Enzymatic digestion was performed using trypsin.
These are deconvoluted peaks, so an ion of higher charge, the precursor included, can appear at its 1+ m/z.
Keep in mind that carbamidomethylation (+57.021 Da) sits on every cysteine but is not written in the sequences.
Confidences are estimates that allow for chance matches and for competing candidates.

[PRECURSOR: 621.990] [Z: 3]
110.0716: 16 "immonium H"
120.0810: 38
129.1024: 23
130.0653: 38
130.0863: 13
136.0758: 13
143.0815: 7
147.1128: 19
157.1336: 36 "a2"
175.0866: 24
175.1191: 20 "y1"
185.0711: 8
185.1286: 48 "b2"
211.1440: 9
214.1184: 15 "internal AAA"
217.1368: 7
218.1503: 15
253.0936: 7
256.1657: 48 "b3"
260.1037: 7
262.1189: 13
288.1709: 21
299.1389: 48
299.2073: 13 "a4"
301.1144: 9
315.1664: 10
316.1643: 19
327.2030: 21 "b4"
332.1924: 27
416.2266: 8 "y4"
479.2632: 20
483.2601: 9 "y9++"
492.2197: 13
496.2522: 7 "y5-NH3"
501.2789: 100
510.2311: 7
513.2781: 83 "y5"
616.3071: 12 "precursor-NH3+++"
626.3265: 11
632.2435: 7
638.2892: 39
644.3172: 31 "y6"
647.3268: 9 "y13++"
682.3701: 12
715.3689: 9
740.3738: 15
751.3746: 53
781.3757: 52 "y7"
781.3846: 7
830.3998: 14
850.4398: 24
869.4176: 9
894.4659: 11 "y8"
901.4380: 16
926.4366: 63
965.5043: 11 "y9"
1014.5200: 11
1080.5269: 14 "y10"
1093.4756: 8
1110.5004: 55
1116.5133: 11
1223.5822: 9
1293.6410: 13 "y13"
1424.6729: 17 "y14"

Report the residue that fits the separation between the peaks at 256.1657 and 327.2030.
Observed difference: 71.0373. Matching residue: alanine (A). Residue mass: 71.0371.

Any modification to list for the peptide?
No, nothing to report.

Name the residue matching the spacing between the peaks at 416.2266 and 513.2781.
Spacing 97.0515 -> proline (P), residue mass 97.0528.

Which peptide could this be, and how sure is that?
LAAAIMGGVDAIHMPPGSR, secure

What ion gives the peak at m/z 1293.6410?
That's y13 at m/z 1293.6410, in other words the last 13 residues (GGVDAIHMPPGSR), charge 1+.

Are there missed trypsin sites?
No site was missed.

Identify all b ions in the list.
b2, b3 and b4.